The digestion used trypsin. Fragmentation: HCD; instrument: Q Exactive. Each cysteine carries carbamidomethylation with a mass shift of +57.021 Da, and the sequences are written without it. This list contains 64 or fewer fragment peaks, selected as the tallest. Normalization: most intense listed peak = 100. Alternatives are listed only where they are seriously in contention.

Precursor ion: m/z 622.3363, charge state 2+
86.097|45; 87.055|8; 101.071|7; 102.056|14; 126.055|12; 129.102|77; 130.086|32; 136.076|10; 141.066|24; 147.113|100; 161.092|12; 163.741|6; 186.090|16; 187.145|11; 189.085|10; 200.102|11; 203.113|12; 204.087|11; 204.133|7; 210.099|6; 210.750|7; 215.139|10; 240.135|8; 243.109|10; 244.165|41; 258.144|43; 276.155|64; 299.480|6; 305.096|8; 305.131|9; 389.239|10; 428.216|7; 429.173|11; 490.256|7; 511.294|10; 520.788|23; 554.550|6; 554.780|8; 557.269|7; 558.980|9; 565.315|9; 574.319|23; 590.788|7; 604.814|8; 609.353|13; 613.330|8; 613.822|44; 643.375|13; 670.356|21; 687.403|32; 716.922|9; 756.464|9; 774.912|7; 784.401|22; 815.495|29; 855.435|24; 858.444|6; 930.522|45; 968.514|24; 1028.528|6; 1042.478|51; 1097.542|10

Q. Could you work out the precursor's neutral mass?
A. With 1.00728 as the proton mass, (m/z − 1.00728) × 2 = 1242.658 Da.

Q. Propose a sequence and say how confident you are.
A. GGAQDKINALEK - 99%

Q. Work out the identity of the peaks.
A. 147.113 is y1; 129.102 is y1-H2O; 276.155 is y2; 86.097 is imm L/I; 930.522 is y8; 613.822 is precursor-NH3^2; 258.144 is y2-H2O; 687.403 is y6; 130.086 is y1-NH3; 815.495 is y7; 968.514 is b10; 855.435 is b9; 574.319 is y5; 520.788 is y9-H2O^2; 784.401 is b8; 670.356 is b7; 186.090 is b3; 102.056 is imm E; 429.173 is b5; 200.102 is AQ internal; 389.239 is y3; 1097.542 is b11; 565.315 is y10^2; 87.055 is a2; 613.330 is precursor-H2O^2; 428.216 is b9^2; 101.071 is imm Q; 557.269 is b6

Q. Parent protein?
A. Succinate--CoA ligase [ADP/GDP-forming] subunit alpha, mitochondrial (PSYICH_LOCUS4634, A0A9P0GB49), residues 293 to 304.

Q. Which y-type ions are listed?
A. y1, y2, y3, y5, y6, y7, y8 and y10.

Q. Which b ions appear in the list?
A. b3, b5, b6, b7, b8, b9, b10 and b11.